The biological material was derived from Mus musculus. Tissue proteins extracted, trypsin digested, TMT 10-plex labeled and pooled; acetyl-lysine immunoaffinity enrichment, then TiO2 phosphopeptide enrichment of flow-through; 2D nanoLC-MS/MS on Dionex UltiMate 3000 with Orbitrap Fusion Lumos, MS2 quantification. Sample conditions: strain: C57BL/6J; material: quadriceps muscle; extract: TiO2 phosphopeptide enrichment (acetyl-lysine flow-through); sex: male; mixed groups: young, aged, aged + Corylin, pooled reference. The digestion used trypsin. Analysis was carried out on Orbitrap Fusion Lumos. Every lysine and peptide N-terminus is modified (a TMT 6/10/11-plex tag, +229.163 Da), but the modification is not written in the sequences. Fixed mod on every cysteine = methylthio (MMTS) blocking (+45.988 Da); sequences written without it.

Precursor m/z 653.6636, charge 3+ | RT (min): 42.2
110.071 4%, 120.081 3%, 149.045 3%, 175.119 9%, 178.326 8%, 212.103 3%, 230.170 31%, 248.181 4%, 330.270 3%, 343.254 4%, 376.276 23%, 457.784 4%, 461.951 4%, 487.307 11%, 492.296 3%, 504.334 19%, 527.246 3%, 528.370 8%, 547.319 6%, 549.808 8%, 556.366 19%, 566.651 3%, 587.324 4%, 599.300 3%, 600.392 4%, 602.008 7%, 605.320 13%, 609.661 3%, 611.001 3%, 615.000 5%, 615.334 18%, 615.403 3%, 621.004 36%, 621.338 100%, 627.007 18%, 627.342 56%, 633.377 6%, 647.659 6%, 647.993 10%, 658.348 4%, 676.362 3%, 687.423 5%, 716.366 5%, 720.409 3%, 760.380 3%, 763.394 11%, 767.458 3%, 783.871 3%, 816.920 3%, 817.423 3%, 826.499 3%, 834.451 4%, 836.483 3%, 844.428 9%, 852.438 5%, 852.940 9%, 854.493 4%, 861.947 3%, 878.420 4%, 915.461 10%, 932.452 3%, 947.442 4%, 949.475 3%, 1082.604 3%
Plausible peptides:
1. LGSLSARS(ph)DSEATISR 0.99
Modifications: phosphorylation on S8; Calculated mass: 1957.9673 Da; Explained intensity: 28%; Bond coverage: 10 of 15; Protein match: Centrosomal protein of 170 kDa (Cep170, Q6A065); Residues: 1148-1163; Species: Mus musculus; Precursor neutral mass: 1957.969 Da; Order not fixed by the main ion series: G2-S3, A6-R7, A12-S15
Fragment assignments: 175.119 [y1], 547.319 [y5], 676.362 [y6], 763.394 [y7], 878.420 [y8], 343.254 [b1], 487.307 [b3], 600.392 [b4], 687.423 [b5], 457.784 [b7++], 658.348 [y6-H2O], 947.442 [y9-H3PO4], 492.296 [b8-H3PO4++], 549.808 [b9-H3PO4++], 783.871 [b13-H2O++], 621.004 [precursor-H3PO4+++], 647.659 [precursor-H2O+++], 647.993 [precursor-NH3+++], 230.170 [whole tag]